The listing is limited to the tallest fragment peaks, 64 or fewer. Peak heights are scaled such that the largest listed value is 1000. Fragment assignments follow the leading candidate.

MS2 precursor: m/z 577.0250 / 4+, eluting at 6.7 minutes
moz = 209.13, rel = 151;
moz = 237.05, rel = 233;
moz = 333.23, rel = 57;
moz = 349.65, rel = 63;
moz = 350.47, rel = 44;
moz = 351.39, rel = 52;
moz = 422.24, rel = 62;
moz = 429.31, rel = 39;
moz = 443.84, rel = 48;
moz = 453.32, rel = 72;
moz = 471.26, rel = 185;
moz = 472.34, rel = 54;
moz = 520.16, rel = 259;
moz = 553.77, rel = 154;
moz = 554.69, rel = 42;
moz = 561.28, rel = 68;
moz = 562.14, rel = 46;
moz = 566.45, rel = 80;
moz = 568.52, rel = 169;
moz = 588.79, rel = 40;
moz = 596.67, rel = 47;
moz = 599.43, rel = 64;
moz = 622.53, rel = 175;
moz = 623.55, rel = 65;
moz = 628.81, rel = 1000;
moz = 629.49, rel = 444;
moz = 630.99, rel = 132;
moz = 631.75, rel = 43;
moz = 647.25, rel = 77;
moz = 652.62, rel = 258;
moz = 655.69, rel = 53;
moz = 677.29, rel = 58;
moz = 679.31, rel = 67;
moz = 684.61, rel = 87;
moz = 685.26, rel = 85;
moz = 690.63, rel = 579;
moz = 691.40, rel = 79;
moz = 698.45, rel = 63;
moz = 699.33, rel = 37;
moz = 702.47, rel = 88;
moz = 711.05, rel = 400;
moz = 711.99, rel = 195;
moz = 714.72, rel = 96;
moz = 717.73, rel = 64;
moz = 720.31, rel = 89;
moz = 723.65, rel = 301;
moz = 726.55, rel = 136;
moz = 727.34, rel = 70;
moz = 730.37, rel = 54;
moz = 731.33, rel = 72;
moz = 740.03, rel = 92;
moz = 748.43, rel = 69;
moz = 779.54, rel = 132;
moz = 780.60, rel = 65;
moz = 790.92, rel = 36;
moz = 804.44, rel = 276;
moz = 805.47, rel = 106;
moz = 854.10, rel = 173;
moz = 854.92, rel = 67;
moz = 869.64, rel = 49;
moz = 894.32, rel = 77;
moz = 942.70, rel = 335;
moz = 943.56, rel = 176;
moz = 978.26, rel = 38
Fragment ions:
471.26: y4
599.43: y5 +K
698.45: y6 +V
566.45: y10++
630.99: y11++ +E
711.05: y12++ +C[Carbamidomethyl]
779.54: y13++ +H
520.16: y13+++
553.77: y14+++ +T
942.70: y17++ +PGA
628.81: y17+++
652.62: y18+++ +A
690.63: y19+++ +N
723.65: y20+++ +V
237.05: b2 +HV
422.24: b4 +NA
647.25: b7 +PGA
748.43: b8 +T
740.03: b14++
804.44: b15++ +E
854.10: b16++ +V
453.32: y4-H2O
333.23: b3-H2O
730.37: b8-H2O
209.13: a2
720.31: a8 or b20+++
472.34: y4 isotope
699.33: y6 isotope
Hits: {"HVNAPGATHC[Carbamidomethyl]ESC[Carbamidomethyl]GEVKPNLK": 0.99}
PTMs: carbamidomethylation on C10 and carbamidomethylation on C13; Elemental formula: C95H153N31O32S2; Share of listed intensity explained: 63%; Cleavages seen: 13 of 20; From protein: RanBP2-type domain-containing protein (Tb10.70.1110, Q38B21); Protein positions: 82-102; Species: Trypanosoma brucei; Order not shown by the fragments: P5-A7, S12-G14, P18-K21

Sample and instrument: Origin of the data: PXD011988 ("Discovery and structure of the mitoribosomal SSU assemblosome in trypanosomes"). Source species: Trypanosoma brucei brucei TREU927. Peptides were generated by digestion with trypsin. Analysis was carried out on LTQ Orbitrap Elite. Low-resolution MS/MS; allow 0.5 m/z on fragment masses.